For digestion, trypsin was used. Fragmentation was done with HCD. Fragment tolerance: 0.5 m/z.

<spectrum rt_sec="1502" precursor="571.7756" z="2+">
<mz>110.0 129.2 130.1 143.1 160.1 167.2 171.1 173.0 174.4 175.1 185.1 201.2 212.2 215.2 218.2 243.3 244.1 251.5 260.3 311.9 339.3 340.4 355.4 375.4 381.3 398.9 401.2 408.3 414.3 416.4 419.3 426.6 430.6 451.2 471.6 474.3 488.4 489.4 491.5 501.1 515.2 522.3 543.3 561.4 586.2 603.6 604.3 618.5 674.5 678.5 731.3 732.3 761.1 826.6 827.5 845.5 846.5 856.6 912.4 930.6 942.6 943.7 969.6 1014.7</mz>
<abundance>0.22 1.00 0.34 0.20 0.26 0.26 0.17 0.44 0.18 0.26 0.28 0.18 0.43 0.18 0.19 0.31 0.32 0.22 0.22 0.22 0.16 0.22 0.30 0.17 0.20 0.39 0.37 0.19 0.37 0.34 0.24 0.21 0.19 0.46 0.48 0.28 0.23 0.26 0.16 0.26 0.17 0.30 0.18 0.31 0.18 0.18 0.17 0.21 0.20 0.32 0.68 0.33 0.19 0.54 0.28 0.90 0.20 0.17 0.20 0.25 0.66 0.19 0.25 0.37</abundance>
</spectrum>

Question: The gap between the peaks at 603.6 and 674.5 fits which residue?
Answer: That is a gap of 70.9, so it matches alanine (A) (residue mass 71.0).

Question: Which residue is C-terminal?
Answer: That is arginine (R).

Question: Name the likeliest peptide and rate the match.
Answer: EAPNGAEVAER, probability 99%

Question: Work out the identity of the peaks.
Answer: 173.0 is a2, 175.1 is y1, 201.2 is b2, 375.4 is y3, 451.2 is b5-H2O, 474.3 is y4, 522.3 is b6-H2O, 586.2 is y5-NH3, 603.6 is y5, 674.5 is y6, 731.3 is y7, 732.3 is y7 M+1, 845.5 is y8, 846.5 is y8 M+1, 942.6 is y9, 943.7 is y9 M+1

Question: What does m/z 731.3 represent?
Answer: The ion y7 gives the peak at m/z 731.3; it corresponds to the last 7 residues (GAEVAER), charge 1+.

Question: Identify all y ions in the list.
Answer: y1, y3, y4, y5, y6, y7, y8 and y9.

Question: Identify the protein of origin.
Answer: Exopolyphosphatase (DR_A0185, Q9RYW9), residues 87 to 97.

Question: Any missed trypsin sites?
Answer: None present.